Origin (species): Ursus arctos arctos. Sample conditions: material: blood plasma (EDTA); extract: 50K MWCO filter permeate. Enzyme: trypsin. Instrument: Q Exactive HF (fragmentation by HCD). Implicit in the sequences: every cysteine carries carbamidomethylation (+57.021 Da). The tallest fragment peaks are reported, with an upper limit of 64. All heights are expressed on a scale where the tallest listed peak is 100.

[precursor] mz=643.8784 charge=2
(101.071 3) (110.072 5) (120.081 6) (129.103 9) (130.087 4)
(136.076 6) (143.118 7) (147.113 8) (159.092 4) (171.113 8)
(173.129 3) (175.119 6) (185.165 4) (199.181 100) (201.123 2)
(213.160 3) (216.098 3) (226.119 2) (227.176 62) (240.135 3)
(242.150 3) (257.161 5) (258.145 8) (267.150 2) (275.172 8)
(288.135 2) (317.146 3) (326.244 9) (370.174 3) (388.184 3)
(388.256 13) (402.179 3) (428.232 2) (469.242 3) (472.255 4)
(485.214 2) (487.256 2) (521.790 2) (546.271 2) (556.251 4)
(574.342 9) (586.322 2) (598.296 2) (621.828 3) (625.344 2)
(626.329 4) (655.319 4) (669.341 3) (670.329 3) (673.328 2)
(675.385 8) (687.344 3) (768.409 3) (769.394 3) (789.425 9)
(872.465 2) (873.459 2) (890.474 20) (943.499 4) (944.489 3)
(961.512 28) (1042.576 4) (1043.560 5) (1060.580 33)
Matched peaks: 147.113 = y1 | 275.172 = y2 | 388.256 = y3 | 675.385 = y5 | 789.425 = y6 | 890.474 = y7 | 961.512 = y8 | 1060.580 = y9 | 227.176 = b2 | 326.244 = b3 | 129.103 = y1-H2O | 130.087 = y1-NH3 | 257.161 = y2-H2O | 258.145 = y2-NH3 | 872.465 = y7-H2O | 943.499 = y8-H2O | 944.489 = y8-NH3 | 472.255 = y8-H2O²⁺ | 1042.576 = y9-H2O | 1043.560 = y9-NH3 | 521.790 = y9-H2O²⁺ | 199.181 = a2 | 143.118 = int VA-CO | 171.113 = int VA | 185.165 = int IV-CO | 213.160 = int IV | 216.098 = int TN | 242.150 = int LQ | 288.135 = int TW | 317.146 = int TNT | 388.184 = int ATNT | 402.179 = int NTW | 428.232 = int WLQ | 101.071 = immonium Q | 159.092 = immonium W
Peptide: LIVATNTWLQK (very strong, 99%)
Chemical formula: C60H99N15O16
Error: +2.2 ppm
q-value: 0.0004
Observed mass: 1285.742 Da